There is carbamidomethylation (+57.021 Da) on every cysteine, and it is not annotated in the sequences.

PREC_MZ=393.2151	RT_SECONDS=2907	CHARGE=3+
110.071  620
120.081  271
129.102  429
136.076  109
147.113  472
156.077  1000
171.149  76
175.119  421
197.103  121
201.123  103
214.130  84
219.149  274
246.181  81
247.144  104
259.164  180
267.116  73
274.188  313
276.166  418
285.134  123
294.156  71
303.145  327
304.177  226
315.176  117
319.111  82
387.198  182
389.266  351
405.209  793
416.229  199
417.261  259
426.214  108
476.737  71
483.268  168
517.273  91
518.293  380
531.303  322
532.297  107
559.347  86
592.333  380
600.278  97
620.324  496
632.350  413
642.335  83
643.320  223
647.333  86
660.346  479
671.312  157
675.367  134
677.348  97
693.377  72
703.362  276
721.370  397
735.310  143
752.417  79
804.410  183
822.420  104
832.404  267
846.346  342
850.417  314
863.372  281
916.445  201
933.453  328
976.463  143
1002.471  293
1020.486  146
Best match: RFINELETR (0.99)
Chemical formula: C51H84N16O16 | Monoisotopic mass: 1176.6251 Da | Precursor mass error: -1.4 ppm | Intensity explained: 32% | Bond coverage: 7 of 8 | Residues whose order the peaks leave open: R1-F2
Marked peaks: 405.21 [y3] | 660.35 [b5] | 175.12 [y1] | 276.17 [y2] | 632.35 [a5] | 518.29 [y4] | 389.27 [a3] | 531.30 [b4] | 120.08 [immonium F] | 417.26 [b3] | 304.18 [b2] | 643.32 [b5-NH3] | 387.20 [y3-H2O] | 647.33 [y5] | 642.34 [b5-H2O]

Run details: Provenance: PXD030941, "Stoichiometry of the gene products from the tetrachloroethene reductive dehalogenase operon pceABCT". Digest: trypsin. Instrument | Orbitrap Exploris 480.